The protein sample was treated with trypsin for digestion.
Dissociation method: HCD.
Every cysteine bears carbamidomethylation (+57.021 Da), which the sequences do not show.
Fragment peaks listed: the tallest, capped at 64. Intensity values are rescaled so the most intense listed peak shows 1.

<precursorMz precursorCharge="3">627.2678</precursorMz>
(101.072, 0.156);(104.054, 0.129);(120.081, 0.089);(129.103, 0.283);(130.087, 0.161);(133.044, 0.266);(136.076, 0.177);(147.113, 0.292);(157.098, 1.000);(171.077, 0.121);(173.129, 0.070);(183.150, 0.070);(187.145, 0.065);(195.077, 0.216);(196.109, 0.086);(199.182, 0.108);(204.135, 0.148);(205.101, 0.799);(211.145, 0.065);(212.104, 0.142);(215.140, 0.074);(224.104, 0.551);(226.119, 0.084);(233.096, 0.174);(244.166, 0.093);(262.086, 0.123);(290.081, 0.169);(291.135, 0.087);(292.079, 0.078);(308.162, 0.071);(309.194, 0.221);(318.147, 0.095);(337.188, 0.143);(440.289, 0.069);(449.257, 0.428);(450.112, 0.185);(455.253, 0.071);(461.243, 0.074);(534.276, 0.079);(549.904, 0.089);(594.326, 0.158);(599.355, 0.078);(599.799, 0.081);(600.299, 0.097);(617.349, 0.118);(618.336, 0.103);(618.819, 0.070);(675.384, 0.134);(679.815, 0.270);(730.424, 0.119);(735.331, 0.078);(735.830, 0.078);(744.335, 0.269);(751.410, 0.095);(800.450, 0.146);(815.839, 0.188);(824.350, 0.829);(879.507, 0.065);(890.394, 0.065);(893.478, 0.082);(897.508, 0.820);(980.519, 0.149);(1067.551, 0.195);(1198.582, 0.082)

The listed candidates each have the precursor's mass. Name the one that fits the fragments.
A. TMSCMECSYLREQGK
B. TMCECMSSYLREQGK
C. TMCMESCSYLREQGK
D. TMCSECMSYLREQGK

Pick B, TMCECMSSYLREQGK.

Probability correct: 99%
Ions assigned:
  147.113 y1
  204.135 y2
  730.424 y6
  893.478 y7
  980.519 y8
  1067.551 y9
  534.276 y9++
  1198.582 y10
  599.799 y10++
  679.815 y11++
  744.335 y12++
  824.350 y13++
  549.904 y13+++
  233.096 b2
  129.103 y1-H2O
  130.087 y1-NH3
  735.331 y12-H2O++
  735.830 y12-NH3++
  815.839 y13-NH3++
  205.101 a2
  450.112 internal-CEC
  101.072 immonium Q
  104.054 immonium M
  133.044 immonium C(cam)
  136.076 immonium Y
  600.299 y10++ M+1